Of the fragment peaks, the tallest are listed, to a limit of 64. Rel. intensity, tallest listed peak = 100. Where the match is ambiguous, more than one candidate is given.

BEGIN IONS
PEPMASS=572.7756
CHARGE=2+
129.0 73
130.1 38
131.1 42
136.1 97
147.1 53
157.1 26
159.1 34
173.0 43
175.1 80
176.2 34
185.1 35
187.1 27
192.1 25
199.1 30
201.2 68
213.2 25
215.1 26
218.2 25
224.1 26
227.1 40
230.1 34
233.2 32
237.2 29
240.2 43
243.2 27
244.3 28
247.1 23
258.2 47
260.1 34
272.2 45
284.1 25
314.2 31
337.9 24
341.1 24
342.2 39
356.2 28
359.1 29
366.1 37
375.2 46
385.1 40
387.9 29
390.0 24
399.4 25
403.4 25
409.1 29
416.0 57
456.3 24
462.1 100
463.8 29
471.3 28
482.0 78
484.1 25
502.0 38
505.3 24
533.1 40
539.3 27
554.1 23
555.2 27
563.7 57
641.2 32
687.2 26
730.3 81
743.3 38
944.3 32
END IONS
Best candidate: EALLT(+79.97)QHPR
Confidence in the match: tentative
Measured neutral mass: 1143.537 Da
Peaks accounted for: 175.1 = y1; 201.2 = b2; 563.7 = prec-H2O^2+; 272.2 = y2; 173.0 = a2; 944.3 = y7; 314.2 = b3; 409.1 = y3 or b4-H2O; 157.1 = y1-H2O

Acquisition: In terms of species, the sample is from Mus musculus. Data were collected on Orbitrap Fusion Lumos. Low-resolution MS/MS; allow 0.5 m/z on fragment masses.